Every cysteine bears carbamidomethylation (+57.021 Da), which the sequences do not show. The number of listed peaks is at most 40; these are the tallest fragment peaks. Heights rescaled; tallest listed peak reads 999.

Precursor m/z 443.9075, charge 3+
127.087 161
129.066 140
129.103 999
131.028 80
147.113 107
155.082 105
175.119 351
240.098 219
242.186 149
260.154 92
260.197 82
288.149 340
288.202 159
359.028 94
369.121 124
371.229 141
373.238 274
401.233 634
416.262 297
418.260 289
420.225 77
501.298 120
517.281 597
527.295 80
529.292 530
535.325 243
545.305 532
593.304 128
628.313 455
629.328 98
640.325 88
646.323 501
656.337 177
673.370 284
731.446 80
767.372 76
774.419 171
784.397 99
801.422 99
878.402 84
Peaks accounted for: y1 +R 175.119; y2 +L 288.202; y3 +Q 416.262; y4 +E 545.305; y5 +Q 673.370; y6 +Q 801.422; b2 +RM 288.149; b3 +L 401.233; b4 +Q 529.292; y4-H2O 527.295; y5-NH3 656.337; y6-NH3 784.397; b5-NH3 640.325; a2 260.154; a3 373.238; a4 501.298
Leading candidate: RMLQQQEQLR, probability 0.99
Chemical formula: C54H96N20O17S; Error: +1.8 ppm; Intensity explained: 44%; Bond coverage: 8 of 9; Protein match: Pericentriolar material 1 protein (PCM1, Q15154); Protein's organism: Homo sapiens; Precursor neutral mass: 1328.701 Da

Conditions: This sample is of Homo sapiens origin. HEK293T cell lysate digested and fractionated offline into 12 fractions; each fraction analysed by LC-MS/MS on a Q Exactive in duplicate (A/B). Sample conditions: strain: HEK293T; material: cells; method: Q Exactive, data-dependent MS/MS. Protein digestion was performed with trypsin. Fragmentation | HCD.